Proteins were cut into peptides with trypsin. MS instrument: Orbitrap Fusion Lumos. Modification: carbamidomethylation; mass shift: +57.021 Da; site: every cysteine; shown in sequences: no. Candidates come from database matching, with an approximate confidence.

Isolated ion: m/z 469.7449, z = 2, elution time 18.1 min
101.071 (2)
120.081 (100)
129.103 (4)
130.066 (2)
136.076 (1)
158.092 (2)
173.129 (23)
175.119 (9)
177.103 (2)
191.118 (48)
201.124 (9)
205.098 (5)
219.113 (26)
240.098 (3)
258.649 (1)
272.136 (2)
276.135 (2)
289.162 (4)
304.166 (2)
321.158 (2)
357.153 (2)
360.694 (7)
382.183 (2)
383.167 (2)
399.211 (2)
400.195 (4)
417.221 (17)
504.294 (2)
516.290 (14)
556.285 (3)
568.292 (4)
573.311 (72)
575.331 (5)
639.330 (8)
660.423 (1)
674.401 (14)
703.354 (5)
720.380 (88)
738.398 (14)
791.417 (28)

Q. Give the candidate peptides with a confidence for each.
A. FAFGVQNR
Confidence in the match: 99%

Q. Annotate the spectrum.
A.
immonium F: 120.08
y6+: 720.38
y5+: 573.31
a2+: 191.12
y7+: 791.42
b2+: 219.11
y3+: 417.22
y4+: 516.29
y1+: 175.12
y6++: 360.69
internal-FG: 205.10
y6-NH3+: 703.35
y2+: 289.16
y3-NH3+: 400.20
y5-NH3+: 556.29
y2-NH3+: 272.14
immonium Q: 101.07
internal-FGV: 304.17
internal-FG-CO: 177.10
internal-AFG: 276.14
y3-H2O+: 399.21
y1-NH3+: 158.09
y4++: 258.65

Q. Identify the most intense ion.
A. Peak at m/z 120.081, assigned immonium F: the immonium ion of phenylalanine.

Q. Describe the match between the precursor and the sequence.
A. Compared with the calculated m/z (469.7458), the error amounts to -1.9 ppm.

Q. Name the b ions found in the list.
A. b2.

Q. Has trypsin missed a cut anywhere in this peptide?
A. It has none.